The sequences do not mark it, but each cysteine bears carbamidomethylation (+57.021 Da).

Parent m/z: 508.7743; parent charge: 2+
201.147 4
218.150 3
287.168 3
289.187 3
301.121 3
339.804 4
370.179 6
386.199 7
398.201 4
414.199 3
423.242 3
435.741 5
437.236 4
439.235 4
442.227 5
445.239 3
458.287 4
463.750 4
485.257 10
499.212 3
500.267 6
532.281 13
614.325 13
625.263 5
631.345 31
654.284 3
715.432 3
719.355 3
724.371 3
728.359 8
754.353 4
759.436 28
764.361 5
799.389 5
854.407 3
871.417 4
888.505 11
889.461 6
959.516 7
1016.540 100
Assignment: GAEKVENAAK
Estimated probability: 0.99
Molecular formula: C42H73N13O16
Calculated monoisotopic mass: 1015.5298 Da
Explained intensity: 67%
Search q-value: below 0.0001
Precursor neutral mass: 1015.534 Da
Stretches of unproven order: A2-E3, A9-K10
Peak assignments: y2 (218.150); y3 (289.187); y5 (532.281); y6 (631.345); y7 (759.436); y9 (959.516); b4 (386.199); b6 (614.325); b7 (728.359); b8 (799.389); y8-H2O(2+) (435.741); p-NH3(2+) (500.267); p (1016.540); internal VENA (414.199)

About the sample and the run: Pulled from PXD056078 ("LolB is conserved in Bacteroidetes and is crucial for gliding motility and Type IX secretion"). Material from Flavobacterium johnsoniae was analysed. Digestion enzyme: trypsin. Spectra were acquired on timsTOF Pro.